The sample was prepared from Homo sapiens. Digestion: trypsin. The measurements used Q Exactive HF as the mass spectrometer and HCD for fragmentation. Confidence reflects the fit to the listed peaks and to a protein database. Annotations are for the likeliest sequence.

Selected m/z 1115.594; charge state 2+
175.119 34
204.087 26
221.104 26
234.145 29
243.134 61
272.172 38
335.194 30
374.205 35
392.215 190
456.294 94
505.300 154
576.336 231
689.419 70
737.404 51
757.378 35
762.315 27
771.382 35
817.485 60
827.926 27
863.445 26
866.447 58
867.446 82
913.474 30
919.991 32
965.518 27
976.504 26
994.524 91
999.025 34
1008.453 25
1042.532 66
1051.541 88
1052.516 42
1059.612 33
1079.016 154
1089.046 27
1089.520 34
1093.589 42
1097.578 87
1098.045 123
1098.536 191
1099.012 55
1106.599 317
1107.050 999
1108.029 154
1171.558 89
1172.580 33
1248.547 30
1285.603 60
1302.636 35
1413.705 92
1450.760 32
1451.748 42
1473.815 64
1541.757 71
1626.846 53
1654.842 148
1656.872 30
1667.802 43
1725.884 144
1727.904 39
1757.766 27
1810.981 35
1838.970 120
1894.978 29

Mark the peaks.
234.145 [y2]; 335.194 [y3]; 392.215 [y4]; 505.300 [y5]; 576.336 [y6]; 689.419 [y7]; 817.485 [y8]; 1059.612 [y10]; 1473.815 [y13]; 737.404 [y13^2+]; 994.524 [y18^2+]; 243.134 [b2]; 757.378 [b7]; 913.474 [b8]; 1042.532 [b9]; 1171.558 [b10]; 1285.603 [b11]; 1413.705 [b12]; 1541.757 [b13]; 771.382 [b13^2+]; 1654.842 [b14]; 827.926 [b14^2+]; 1725.884 [b15]; 863.445 [b15^2+]; 1838.970 [b16]; 919.991 [b16^2+]; 999.025 [b18^2+]; 374.205 [y4-18]; 1626.846 [a14]; 1810.981 [a16]; 1106.599 [precursor-18^2+]

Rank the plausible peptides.
#1 LEVQATDREENKQIALGTSK, almost certain, 99%

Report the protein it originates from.
DNA topoisomerase 1 (TOP1, P11387), residues 701 to 720.